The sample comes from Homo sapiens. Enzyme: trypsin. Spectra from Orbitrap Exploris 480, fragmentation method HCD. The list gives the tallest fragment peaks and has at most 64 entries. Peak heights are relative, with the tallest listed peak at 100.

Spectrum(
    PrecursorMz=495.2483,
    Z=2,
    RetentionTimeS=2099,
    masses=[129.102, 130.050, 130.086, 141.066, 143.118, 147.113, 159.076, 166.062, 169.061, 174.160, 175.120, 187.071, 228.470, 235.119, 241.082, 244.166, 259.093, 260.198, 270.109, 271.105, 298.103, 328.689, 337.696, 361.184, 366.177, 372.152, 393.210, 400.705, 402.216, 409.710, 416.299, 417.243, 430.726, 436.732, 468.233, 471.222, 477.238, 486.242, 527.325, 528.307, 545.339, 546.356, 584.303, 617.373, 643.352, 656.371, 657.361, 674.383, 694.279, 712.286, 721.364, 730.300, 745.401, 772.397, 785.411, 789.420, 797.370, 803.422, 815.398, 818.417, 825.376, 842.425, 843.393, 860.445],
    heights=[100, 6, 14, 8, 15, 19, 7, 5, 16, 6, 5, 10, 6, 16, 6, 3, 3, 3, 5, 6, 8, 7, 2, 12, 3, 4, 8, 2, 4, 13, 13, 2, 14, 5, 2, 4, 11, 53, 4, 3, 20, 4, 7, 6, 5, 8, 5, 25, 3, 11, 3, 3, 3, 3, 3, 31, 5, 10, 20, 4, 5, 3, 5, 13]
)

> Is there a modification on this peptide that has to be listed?
No, nothing to report.

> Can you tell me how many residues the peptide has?
Residues: 8.

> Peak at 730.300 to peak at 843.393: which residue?
The difference is 113.093, which corresponds to leucine or isoleucine (L/I), residue mass 113.084.

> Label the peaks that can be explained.
147.113 y1 | 260.198 y2 | 416.299 y3 | 545.339 y4 | 674.383 y5 | 337.696 y5 2+ | 803.422 y6 | 402.216 y6 2+ | 860.445 y7 | 430.726 y7 2+ | 187.071 b2 | 730.300 b6 | 843.393 b7 | 129.102 y1-H2O | 130.086 y1-NH3 | 527.325 y4-H2O | 528.307 y4-NH3 | 656.371 y5-H2O | 657.361 y5-NH3 | 328.689 y5-H2O 2+ | 785.411 y6-H2O | 393.210 y6-H2O 2+ | 842.425 y7-H2O | 169.061 b2-H2O | 298.103 b3-H2O | 712.286 b6-H2O | 825.376 b7-H2O | 159.076 a2 | 486.242 p-H2O 2+ | 241.082 internal-EE-H2O | 259.093 internal-EE

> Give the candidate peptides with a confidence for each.
EGEEERLK
How sure: 99%
Alternatives: none